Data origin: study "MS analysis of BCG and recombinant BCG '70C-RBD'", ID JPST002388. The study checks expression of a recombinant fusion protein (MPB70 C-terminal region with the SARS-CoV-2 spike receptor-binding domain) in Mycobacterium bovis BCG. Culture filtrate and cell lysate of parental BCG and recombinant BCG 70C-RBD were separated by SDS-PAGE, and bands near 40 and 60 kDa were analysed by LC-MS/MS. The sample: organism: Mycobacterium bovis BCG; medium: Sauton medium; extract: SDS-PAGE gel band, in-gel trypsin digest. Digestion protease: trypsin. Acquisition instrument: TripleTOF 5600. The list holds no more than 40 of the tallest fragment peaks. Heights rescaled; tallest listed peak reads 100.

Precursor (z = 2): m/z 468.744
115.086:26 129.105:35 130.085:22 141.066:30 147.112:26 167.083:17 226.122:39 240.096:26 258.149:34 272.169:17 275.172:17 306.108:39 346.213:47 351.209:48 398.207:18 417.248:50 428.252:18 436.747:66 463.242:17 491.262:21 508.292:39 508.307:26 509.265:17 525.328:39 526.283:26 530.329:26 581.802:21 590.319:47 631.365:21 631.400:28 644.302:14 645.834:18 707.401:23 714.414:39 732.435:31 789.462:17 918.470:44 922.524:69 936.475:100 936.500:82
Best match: M(ox)GTTLAAQK
Certainty: confident, 99%
Alternatives: nothing close
Modified residues: oxidation on M1; Backbone bonds with an ion: 8 of 8; Observed mass: 935.473 Da; Order not shown by the fragments: none
Marked peaks: 130.085 y1-NH3 | 141.066 b2-CH4SO | 147.112 y1 | 258.149 y2-NH3 | 275.172 y2 | 306.108 b3 | 346.213 y3 | 417.248 y4 | 436.747 parent-CH4SO 2+ | 530.329 y5 | 644.302 b7-H2O | 714.414 y7-H2O | 732.435 y7 | 789.462 y8